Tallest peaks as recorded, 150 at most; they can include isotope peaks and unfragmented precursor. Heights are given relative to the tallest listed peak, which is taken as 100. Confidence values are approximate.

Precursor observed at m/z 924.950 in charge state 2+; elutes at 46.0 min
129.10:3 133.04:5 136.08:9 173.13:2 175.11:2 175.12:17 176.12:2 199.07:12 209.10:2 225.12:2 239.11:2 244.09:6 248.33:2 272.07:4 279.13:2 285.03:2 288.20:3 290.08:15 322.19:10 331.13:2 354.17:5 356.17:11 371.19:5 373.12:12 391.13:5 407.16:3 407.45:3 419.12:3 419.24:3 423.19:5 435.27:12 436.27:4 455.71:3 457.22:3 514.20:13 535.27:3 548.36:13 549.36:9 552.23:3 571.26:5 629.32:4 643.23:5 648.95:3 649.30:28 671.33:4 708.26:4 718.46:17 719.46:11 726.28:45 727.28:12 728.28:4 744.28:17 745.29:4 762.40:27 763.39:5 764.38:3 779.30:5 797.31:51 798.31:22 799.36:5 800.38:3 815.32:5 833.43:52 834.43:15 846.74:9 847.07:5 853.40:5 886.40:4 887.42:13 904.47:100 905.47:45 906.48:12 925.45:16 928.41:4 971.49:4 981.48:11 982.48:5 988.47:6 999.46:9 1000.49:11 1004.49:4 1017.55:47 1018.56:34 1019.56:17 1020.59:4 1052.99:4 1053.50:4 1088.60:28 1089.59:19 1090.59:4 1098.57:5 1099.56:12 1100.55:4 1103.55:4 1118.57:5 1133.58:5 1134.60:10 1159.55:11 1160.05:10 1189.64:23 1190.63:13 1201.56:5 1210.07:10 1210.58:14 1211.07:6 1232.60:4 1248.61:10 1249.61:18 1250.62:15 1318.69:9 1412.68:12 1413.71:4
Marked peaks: 133.04 imm C(cam), 175.12 y1, 176.12 y1+i, 225.12 b2-17, 272.07 EC(cam)-18 internal, 288.20 y2, 290.08 EC(cam) internal, 354.17 b3-17, 371.19 b3, 373.12 C(cam)ET-18 internal, 391.13 C(cam)ET internal, 419.12 EC(cam)E internal, 514.20 b4-17, 535.27 y4, 643.23 b5-17, 649.30 y5, 744.28 b6-17, 745.29 b6-17+i, 762.40 y6, 815.32 b7-17, 833.43 y7, 834.43 y7+i, 904.47 y8, 905.47 y8+i, 928.41 b8-17, 999.46 b9-17, 1017.55 y9, 1018.56 y9+i, 1019.56 y9+2i, 1088.60 y10, 1189.64 y11, 1318.69 y12
Candidate: QLEC(cam)ETAIAALNSC(cam)LR
Assignment confidence: 0.99
Molecular formula: C75H129N23O27S2; Theoretical neutral mass: 1847.8870 Da; Share of listed intensity explained: 47%; Species: Homo sapiens; Residues whose order the peaks leave open: Q1-E3, S13-C14

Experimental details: Species: Homo sapiens. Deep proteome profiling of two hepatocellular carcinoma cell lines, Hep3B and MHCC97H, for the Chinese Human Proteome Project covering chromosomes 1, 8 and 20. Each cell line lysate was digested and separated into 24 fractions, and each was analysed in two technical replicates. Recorded for this sample: run type: fraction series; strain: Hep3B; material: cells; health: hepatocellular carcinoma; method: Q Exactive, data-dependent LC-MS/MS; fraction: fraction 8. Method used for fragmentation: HCD.